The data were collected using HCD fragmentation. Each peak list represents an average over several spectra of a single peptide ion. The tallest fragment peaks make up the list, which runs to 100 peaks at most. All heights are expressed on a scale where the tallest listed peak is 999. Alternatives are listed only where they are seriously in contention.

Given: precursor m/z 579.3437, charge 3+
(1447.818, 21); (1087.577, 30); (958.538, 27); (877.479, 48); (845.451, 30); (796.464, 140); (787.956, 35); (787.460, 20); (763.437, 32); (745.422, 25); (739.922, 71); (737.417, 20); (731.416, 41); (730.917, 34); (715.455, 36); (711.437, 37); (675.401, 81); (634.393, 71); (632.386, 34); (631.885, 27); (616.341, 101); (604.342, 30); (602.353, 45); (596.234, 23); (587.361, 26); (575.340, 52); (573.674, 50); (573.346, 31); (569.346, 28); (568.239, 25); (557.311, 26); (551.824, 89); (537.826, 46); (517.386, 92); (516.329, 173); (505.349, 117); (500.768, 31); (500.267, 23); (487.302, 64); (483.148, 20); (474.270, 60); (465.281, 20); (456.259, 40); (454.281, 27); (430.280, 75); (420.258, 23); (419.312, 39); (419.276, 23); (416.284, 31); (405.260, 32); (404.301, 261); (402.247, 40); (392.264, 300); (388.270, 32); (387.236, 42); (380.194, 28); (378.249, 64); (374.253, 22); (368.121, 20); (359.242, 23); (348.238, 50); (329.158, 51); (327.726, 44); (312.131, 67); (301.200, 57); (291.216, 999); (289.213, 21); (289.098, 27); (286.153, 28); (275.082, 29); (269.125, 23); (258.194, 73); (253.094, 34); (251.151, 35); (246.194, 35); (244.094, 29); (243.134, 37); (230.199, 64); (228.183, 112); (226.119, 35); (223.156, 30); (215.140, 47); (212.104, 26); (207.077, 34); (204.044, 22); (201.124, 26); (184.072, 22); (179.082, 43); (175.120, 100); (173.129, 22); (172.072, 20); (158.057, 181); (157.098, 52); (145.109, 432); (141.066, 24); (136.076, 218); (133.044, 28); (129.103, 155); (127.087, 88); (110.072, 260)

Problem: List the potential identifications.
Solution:
#1 (itraq4)-LESLK(itraq4)NEEITK(itraq4) (99%)

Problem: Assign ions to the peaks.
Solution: [(145.109, "whole tag"), (230.199, "a1"), (258.194, "b1"), (291.216, "y1"), (359.242, "a2"), (374.253, "y2-H2O"), (387.236, "b2"), (392.264, "y2"), (430.280, "b5++"), (456.259, "b3-H2O"), (474.270, "b3"), (487.302, "b6++"), (505.349, "y3"), (551.824, "b7++"), (569.346, "b4-H2O"), (573.346, "parent-H2O+++"), (573.674, "parent-NH3+++"), (575.340, "y7++"), (587.361, "internal SLK(itraq4)N"), (616.341, "b8++"), (631.885, "y8++"), (632.386, "y8++ isotope"), (634.393, "y4"), (675.401, "y9++"), (730.917, "y10-H2O++"), (731.416, "y10-NH3++"), (739.922, "y10++"), (745.422, "y5-H2O"), (763.437, "y5"), (877.479, "y6")]

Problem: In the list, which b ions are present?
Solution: b1, b2, b3, b5, b6, b7 and b8.

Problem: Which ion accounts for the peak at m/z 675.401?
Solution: m/z 675.401 corresponds to y9++, i.e. the last 9 residues (SLKNEEITK), charge 2+.

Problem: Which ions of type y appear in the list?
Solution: y1, y2, y3, y4, y5, y6, y7, y8, y9 and y10.